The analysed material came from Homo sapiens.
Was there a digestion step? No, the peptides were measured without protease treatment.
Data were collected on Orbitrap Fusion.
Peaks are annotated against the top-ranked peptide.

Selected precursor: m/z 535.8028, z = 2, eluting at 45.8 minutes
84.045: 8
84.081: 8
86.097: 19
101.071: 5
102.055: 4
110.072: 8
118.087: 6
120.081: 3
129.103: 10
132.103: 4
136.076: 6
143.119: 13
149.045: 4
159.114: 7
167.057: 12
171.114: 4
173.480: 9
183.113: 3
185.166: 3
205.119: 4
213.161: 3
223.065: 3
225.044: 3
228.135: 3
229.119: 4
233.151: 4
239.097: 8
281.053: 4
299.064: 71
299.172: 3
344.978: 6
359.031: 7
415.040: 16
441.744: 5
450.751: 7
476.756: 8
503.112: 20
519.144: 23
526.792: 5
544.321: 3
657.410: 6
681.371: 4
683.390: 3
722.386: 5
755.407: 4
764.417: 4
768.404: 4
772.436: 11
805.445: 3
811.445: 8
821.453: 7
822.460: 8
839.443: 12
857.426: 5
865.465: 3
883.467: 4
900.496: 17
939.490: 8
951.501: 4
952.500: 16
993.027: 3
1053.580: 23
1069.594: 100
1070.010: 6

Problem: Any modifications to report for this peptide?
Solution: No, none.

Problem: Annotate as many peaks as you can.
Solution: 132.10 = y1 +L; 544.32 = y4 +RQQ; 657.41 = y5 +L; 772.44 = y6 +D; 900.50 = y7 +Q; 450.75 = y7^2+; 171.11 = b2 +AV; 299.17 = b3 +Q; 683.39 = b6 +DLR; 811.45 = b7 +Q; 755.41 = y6-17; 883.47 = y7-17; 441.74 = y7-18^2+; 143.12 = a2; 526.79 = p-18^2+; 84.05 = immonium Q-17; 86.10 = immonium L/I; 101.07 = immonium Q

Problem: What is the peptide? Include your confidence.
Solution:
  AVQDLRQQL (confident)

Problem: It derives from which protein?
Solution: Centrosome-associated protein CEP250 (CEP250, Q9BV73), residues 401 to 409.